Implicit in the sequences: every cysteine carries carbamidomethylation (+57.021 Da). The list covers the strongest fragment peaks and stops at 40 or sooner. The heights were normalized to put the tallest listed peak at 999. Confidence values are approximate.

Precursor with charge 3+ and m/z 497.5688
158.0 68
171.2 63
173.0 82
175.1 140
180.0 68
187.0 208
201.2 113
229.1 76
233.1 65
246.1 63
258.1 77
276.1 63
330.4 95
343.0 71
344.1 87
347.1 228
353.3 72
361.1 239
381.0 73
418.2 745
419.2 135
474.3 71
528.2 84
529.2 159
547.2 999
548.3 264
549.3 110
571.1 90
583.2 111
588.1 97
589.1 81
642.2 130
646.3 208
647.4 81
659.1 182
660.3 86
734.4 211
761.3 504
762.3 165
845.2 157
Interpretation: MNDLNAADVEAATR
P(correct): 0.99
PTMs: none | Molecular formula: C59H99N19O24S | Calculated monoisotopic mass: 1489.6831 Da | Precursor error: +1.0 ppm | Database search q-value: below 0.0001 | Source protein: Large ribosomal subunit protein uL11 (rplK, D6GQ80) | Organism: Filifactor alocis | Observed mass: 1489.685 Da
Ions assigned:
158.0: y_1-NH3
175.1: y_1
246.1: b_2
258.1: y_2-H2O
276.1: y_2
343.0: b_3-H2O
344.1: b_3-NH3
347.1: y_3
361.1: b_3
418.2: y_4
419.2: y_4+i
474.3: b_4
528.2: b_10-H2O^2
529.2: y_5-H2O
547.2: y_5
548.3: y_5+i
571.1: b_5-NH3
588.1: b_5
642.2: b_6-NH3
646.3: y_6
647.4: y_6+i
659.1: b_6
660.3: b_6+i
761.3: y_7
762.3: y_7+i
845.2: b_8

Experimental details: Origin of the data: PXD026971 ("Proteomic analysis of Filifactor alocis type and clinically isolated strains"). Species: Filifactor alocis. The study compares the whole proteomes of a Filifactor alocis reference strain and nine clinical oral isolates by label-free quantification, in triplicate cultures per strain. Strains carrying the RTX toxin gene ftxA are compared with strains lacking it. The sample: material: cells; medium: fastidious anaerobe agar; time: 3 days; extract: tryptic digest (PreOmics iST). Cleaved with trypsin. Tandem mass spectra were obtained on Orbitrap Fusion by means of HCD fragmentation. Expect fragment mass errors of up to 0.5 m/z.